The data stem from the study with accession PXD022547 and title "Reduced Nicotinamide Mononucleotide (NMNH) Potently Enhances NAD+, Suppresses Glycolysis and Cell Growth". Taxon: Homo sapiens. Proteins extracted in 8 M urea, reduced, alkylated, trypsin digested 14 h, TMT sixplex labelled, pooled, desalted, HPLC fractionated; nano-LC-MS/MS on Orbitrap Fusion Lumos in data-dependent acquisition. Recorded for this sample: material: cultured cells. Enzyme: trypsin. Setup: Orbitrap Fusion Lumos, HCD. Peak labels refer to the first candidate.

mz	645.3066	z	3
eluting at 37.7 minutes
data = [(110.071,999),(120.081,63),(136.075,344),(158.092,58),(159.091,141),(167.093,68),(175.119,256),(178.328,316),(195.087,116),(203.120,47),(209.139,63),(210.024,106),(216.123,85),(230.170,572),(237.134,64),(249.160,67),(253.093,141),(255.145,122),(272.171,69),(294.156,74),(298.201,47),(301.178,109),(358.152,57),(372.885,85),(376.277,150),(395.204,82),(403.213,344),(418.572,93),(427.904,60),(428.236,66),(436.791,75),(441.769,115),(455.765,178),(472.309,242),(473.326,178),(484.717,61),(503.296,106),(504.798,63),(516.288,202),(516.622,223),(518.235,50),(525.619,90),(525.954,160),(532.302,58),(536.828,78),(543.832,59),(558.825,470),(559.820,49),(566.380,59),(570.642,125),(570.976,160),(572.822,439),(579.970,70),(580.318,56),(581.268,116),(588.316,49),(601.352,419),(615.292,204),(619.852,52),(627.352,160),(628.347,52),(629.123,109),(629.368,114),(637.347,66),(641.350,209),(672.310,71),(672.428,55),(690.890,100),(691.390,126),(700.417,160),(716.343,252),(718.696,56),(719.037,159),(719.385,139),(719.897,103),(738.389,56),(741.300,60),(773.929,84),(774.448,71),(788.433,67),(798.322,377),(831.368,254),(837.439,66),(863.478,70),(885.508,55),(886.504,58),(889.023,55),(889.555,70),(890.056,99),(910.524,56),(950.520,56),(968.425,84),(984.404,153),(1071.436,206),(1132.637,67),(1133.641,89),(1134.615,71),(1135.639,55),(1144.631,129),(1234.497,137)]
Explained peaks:
ion	m/z
imm. Y	136.075
y1-NH3	158.092
imm. W	159.091
y1	175.119
intact tag	230.170
b3^2	301.178
y3	395.204
b2	472.309
y5	581.268
b3	601.352
a4	672.428
b4	700.417
y6	741.300
y7	798.322
b5	863.478
b6	950.520
y8	984.404
y9	1071.436
y10	1234.497
Best candidate: NK(tmt)EVYSWGC(cam)GEYGR (0.99)
Modifications: a TMT 6/10/11-plex tag on K2 and carbamidomethylation on C9
Molecular formula: C82[13C]4H125N22[15N]O26S
Calculated mass: 1932.8991 Da
Precursor error: -0.6 ppm
Intensity explained: 27%
Backbone bonds with an ion: 10 of 13
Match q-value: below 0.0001
Neutral mass: 1932.898 Da
Order taken from the database: N1-K2, G10-E11, Y12-G13